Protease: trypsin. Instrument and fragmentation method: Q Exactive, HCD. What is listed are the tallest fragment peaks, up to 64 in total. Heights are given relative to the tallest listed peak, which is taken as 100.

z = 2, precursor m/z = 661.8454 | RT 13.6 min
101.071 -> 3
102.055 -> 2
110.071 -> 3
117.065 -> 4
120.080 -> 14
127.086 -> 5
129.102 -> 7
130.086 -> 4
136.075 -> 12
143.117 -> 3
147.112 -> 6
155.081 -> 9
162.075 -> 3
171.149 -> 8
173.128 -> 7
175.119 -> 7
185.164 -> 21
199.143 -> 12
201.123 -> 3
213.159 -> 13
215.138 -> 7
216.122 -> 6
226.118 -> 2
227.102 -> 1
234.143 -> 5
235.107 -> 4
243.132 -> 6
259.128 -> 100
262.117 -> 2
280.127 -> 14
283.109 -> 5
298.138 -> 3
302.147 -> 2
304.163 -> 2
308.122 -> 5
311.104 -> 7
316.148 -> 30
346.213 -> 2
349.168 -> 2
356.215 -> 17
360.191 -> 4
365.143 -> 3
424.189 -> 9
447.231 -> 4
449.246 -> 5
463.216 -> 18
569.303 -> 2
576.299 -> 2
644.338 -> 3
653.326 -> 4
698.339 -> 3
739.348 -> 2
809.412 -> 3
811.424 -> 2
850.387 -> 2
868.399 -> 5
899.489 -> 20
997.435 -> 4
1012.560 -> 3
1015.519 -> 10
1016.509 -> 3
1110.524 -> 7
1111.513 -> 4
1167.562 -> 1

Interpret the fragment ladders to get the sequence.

Neutral precursor mass: 1321.676 Da, from m/z 661.8454 at charge 2+.

For the y series, read from the C-terminus and start from water plus a proton (19.018):
y1 147.112: +128.094 = K
y2 234.143: +87.031 = S
y3 349.168: +115.025 = D
y5 576.299: +227.131 = a gap, perhaps A + R, or L/I + N, or Q + V
y6 739.348: +163.049 = Y
y7 868.399: +129.051 = E
y8 997.435: +129.036 = E
y9 1110.524: +113.089 = L/I
Step from the last y ion to MH+: 212.16 = a gap, perhaps L/I + V

So far the sequence reads {212.16}LEEY{227.131}DSK, with masses in place of the unread parts. Each L may be isoleucine.

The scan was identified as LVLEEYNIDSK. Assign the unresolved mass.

212.16 = LV (calculated 212.152)
227.131 = NI (calculated 227.127)
Its calculated mass is 1321.677 Da, and the precursor gives 1321.676.

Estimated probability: 99%
Ion assignments: 147.112 [y1 +K]; 234.143 [y2 +S]; 349.168 [y3 +D]; 576.299 [y5 +NI]; 739.348 [y6 +Y]; 868.399 [y7 +E]; 997.435 [y8 +E]; 1110.524 [y9 +L]; 213.159 [b2 +LV]; 129.102 [y1-H2O]; 130.086 [y1-NH3]; 850.387 [y7-H2O]; 185.164 [a2]; 653.326 [p-NH3++]; 102.055 [immonium E]; 136.075 [immonium Y]